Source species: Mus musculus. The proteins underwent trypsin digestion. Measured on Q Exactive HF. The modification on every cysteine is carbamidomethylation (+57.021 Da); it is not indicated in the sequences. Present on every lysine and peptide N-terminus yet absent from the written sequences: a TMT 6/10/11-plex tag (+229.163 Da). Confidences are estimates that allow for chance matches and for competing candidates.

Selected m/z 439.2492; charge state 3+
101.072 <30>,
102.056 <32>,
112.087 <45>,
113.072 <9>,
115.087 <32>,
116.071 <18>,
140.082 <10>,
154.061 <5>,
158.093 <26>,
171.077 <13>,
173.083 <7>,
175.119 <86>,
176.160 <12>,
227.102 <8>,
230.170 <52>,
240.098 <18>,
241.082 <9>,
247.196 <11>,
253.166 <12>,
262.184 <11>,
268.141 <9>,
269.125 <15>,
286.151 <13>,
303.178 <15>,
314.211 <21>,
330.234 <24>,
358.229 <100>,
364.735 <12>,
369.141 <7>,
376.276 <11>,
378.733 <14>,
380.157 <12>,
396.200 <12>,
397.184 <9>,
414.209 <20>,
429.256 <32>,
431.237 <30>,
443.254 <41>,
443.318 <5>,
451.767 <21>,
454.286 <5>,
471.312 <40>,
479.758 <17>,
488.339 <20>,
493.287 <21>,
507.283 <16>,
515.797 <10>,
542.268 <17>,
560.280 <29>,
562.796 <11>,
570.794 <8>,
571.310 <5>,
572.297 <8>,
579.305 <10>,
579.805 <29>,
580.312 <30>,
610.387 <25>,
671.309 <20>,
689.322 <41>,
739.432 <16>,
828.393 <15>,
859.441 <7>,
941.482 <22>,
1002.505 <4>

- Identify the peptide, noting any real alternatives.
  QLREEQQR - 0.99

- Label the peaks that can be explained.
  175.119 y1+, 303.178 y2+, 431.237 y3+, 560.280 y4+, 689.322 y5+, 479.758 y7++, 358.229 b1+, 471.312 b2+, 314.211 b3++, 378.733 b4++, 443.254 b5++, 507.283 b6++, 571.310 b7++, 158.093 y1-NH3+, 286.151 y2-NH3+, 414.209 y3-NH3+, 542.268 y4-H2O+, 671.309 y5-H2O+, 828.393 y6-NH3+, 941.482 y7-NH3+, 454.286 b2-NH3+, 610.387 b3-NH3+, 739.432 b4-NH3+, 562.796 b7-NH3++, 330.234 a1+, 443.318 a2+, 101.072 immonium Q, 102.056 immonium E, 112.087 immonium R-NH3, 230.170 whole tag

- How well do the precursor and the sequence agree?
  m/z calculated: 439.2475. Resulting error: +3.8 ppm.

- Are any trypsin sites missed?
  Uncut after R3; total 1.

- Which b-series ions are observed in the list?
  b1, b2, b3, b4, b5, b6 and b7.